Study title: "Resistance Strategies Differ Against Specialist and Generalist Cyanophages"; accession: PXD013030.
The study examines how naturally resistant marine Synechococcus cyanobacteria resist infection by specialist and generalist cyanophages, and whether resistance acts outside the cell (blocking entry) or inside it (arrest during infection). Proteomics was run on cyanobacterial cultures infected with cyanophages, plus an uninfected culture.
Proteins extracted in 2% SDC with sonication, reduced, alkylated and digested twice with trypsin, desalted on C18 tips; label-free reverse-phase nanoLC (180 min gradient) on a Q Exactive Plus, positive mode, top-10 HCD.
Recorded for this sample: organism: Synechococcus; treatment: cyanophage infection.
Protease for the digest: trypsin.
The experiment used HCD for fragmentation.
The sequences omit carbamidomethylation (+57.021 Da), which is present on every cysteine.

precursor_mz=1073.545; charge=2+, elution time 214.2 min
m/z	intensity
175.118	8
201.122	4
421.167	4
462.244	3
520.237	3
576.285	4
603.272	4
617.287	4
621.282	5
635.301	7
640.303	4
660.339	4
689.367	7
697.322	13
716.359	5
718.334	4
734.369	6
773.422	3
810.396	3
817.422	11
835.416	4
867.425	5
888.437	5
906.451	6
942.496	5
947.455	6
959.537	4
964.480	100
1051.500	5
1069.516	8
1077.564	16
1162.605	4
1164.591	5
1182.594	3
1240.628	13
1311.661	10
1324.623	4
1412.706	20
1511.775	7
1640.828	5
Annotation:
- y5+, 640.30
- y6+, 697.32
- y8+, 867.43
- y9+, 964.48
- y10+, 1077.56
- y11+, 1240.63
- y12+, 1311.66
- y13+, 1412.71
- y14+, 1511.78
- y15+, 1640.83
- b6+, 635.30
- b7+, 734.37
- b8+, 835.42
- b9+, 906.45
- b10+, 1069.52
- b11+, 1182.59
- y9-NH3+, 947.46
- b6-H2O+, 617.29
- b7-H2O+, 716.36
- b9-H2O+, 888.44
- b10-H2O+, 1051.50
- b11-H2O+, 1164.59
- VT internal, 201.12
- SGFE internal, 421.17
- PGIGH internal, 462.24
- PGIGHN internal, 576.29
Matches:
#1 LTSGFEVTAYIPGIGHNLQE (confidence 0.98)
Mods: none; Calculated mass: 2145.0742 Da; Share of listed intensity explained: 80%; Bond coverage: 10 of 19; Neutral mass: 2145.075 Da; Specificity: one end was not made by the enzyme; Stretches of unproven order: L1-F5, G13-I14, H16-E20